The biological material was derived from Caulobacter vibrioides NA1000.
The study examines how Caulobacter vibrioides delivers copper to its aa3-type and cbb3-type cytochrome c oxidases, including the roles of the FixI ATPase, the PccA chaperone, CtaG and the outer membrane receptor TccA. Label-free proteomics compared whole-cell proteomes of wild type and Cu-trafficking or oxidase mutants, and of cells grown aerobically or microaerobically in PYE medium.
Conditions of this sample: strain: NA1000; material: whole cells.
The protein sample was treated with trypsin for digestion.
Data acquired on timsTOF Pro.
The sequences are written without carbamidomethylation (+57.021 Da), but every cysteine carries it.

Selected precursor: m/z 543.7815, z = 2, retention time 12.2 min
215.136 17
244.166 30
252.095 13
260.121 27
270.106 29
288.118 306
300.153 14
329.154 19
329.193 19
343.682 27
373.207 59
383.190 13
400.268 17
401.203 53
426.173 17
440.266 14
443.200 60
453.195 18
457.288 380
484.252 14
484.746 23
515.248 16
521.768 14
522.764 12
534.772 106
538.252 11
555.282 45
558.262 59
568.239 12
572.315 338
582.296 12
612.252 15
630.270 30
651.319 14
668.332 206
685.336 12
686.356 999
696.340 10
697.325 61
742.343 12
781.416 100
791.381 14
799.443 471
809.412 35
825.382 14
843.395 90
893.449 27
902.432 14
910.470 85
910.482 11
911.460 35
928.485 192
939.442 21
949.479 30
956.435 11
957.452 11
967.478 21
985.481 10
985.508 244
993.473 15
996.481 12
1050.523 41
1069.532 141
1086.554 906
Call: TGEINDGRPK
Confidence: secure
Competing matches: none
PTMs: none
Theoretical neutral mass: 1085.5465 Da
Protein's organism: Caulobacter vibrioides
Neutral mass: 1085.548 Da
Assigned peaks: 686.356 is y6; 1086.554 is prec; 799.443 is y7; 457.288 is y4; 572.315 is y5; 288.118 is b3; 985.508 is y9; 928.485 is y8; 534.772 is prec-H2O++; 843.395 is b8; 910.470 is y8-H2O; 443.200 is int. NDGR; 373.207 is a4; 401.203 is b4; 555.282 is y5-NH3; 911.460 is y8-NH3; 630.270 is b6; 244.166 is y2; 270.106 is b3-H2O; 343.682 is y6++; 260.121 is a3; 484.746 is y9-NH3++; 329.154 is int. DGR; 400.268 is y3; 515.248 is b5; 440.266 is y4-NH3; 825.382 is b8-H2O; 484.252 is y9-H2O++; 300.153 is int. GEI; 383.190 is b4-H2O